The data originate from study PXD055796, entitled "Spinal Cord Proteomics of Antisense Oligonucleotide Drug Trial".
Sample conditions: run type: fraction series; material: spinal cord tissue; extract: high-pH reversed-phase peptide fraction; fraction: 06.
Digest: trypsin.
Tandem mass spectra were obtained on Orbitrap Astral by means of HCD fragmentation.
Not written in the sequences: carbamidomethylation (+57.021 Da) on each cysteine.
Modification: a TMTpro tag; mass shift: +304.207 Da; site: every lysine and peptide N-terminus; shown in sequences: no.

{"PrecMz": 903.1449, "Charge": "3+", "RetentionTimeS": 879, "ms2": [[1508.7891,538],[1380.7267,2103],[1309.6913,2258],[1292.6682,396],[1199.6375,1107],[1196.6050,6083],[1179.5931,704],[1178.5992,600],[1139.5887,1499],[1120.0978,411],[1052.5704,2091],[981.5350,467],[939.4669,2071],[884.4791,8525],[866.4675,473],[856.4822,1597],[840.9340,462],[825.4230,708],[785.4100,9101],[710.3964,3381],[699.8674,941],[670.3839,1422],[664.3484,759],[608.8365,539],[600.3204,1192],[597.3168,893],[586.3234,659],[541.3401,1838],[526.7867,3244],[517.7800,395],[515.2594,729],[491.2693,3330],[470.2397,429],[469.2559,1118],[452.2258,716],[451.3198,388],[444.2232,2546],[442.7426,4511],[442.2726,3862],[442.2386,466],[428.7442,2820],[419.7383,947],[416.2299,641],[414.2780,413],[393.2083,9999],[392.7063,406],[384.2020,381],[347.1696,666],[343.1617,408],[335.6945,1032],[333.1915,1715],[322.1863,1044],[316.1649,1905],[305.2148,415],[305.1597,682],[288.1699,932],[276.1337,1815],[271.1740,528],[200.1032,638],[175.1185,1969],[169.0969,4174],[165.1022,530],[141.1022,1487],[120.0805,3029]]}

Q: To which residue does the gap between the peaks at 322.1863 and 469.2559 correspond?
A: The peaks are 147.0696 apart, matching phenylalanine (F) with residue mass 147.0684.

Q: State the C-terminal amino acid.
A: The residue is arginine (R).

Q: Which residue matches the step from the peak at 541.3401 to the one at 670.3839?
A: The residue mass of glutamate (E) is 129.0426, which matches the gap of 129.0438.

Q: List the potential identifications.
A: HVEDVPAFQALGSLNDLQFFR (confident)

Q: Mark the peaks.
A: 393.2083 b4²⁺, 785.4100 b4, 884.4791 b5, 1196.6050 y10, 442.7426 b5²⁺, 169.0969 int. PA, 442.2726 b1, 710.3964 y5, 491.2693 b6²⁺, 526.7867 b7²⁺, 120.0805 imm. F, 444.2232 int. PAFQ, 1309.6913 y11, 1380.7267 y12, 1052.5704 b7, 939.4669 y7, 175.1185 y1, 316.1649 int. PAF, 541.3401 b2, 276.1337 int. FQ, 856.4822 a5, 1139.5887 y9, 141.1022 int. PA-CO, 670.3839 b3, 600.3204 b8²⁺, 469.2559 y3, 1199.6375 b8, 322.1863 y2, 335.6945 b3²⁺, 699.8674 b10²⁺, 597.3168 y4, 664.3484 b9²⁺, 515.2594 int. PAFQA, 452.2258 y3-NH3, 825.4230 y6, 1179.5931 y10-H2O 13C, 305.1597 y2-NH3, 347.1696 int. AFQ, 200.1032 int. QA, 1178.5992 y10-H2O, 1508.7891 y13, 271.1740 b2²⁺, 866.4675 b5-H2O, 981.5350 b6, 470.2397 y7²⁺, 305.2148 whole tag, 414.2780 a1, 343.1617 int. LND, 1292.6682 y11-NH3, 517.7800 b7-H2O²⁺, 384.2020 b4-H2O²⁺

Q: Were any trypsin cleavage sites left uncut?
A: Zero missed sites.

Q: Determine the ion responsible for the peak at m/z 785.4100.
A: The ion b4 gives the peak at m/z 785.4100; it corresponds to the first 4 residues (HVED), charge 1+.

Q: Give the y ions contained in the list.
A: y1, y2, y3, y4, y5, y6, y7, y9, y10, y11, y12 and y13.

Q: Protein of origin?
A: Zinc-alpha-2-glycoprotein (AZGP1, P25311), residues 40 to 60.